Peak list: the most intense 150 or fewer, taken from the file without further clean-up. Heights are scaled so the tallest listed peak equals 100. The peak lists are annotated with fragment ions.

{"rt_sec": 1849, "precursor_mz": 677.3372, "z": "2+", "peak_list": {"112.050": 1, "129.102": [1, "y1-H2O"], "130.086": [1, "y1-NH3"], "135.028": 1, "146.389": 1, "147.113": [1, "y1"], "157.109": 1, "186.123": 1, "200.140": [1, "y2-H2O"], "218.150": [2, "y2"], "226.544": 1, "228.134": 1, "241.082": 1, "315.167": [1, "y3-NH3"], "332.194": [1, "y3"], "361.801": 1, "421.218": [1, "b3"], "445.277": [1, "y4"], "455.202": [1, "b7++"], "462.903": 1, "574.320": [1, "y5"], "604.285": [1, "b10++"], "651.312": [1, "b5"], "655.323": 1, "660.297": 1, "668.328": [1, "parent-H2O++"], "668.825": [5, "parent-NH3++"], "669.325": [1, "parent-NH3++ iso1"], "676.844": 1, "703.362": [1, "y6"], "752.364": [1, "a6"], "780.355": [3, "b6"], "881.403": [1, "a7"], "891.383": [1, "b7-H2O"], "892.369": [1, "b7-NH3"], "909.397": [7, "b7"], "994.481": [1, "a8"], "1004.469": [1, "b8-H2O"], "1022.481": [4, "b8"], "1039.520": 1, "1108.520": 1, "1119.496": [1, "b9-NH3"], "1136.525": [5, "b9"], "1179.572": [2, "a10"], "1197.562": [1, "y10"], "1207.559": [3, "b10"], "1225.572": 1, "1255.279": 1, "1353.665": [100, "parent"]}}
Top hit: RTYTEEELNAK, very high
Mods: none
Molecular formula: C57H92N16O22
Calculated mass: 1352.6572 Da
Precursor mass error: +1.9 ppm
Intensity explained: 96%
Cleavages seen: 8 of 10
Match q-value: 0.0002
Protein: [F-actin]-monooxygenase MICAL3 (MICAL3, Q7RTP6)
Position in protein: 1817-1827
Organism: Homo sapiens
Measured neutral mass: 1352.660 Da
Order taken from the database: T2-Y3, T4-E5

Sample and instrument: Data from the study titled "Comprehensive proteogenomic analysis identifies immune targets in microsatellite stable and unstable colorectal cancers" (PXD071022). Sample source (organism): Homo sapiens. The workflow contained no protease digestion step. The instrument was Orbitrap Ascend.